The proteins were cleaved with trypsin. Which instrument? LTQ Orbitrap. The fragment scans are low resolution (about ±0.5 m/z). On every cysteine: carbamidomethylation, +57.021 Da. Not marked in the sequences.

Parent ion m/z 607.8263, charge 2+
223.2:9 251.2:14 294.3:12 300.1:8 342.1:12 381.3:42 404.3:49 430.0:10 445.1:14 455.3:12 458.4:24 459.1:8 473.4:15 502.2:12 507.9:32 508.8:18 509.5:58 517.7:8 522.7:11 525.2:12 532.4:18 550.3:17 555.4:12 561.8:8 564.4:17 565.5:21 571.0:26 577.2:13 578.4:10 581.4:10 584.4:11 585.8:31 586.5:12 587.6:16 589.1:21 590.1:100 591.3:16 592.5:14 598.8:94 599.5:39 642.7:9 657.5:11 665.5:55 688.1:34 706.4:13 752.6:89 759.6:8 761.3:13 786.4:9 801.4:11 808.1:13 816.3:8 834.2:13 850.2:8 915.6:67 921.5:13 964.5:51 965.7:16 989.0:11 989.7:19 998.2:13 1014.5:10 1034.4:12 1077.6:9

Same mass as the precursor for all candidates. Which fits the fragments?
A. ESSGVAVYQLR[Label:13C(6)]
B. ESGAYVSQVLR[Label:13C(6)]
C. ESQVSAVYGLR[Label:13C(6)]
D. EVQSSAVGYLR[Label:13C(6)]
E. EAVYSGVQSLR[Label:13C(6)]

(E)
b and y ions with a match: 5 for A, 5 for B, 4 for C, 4 for D and 15 for E.

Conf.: very high
Fragment ions: 294.3 is y2; 381.3 is y3; 509.5 is y4; 665.5 is y6; 752.6 is y7; 915.6 is y8; 458.4 is y8^2; 1014.5 is y9; 507.9 is y9^2; 300.1 is b3; 550.3 is b5; 706.4 is b7; 921.5 is b9; 1034.4 is b10; 532.4 is b5-H2O; 816.3 is b8-H2O; 598.8 is parent-H2O^2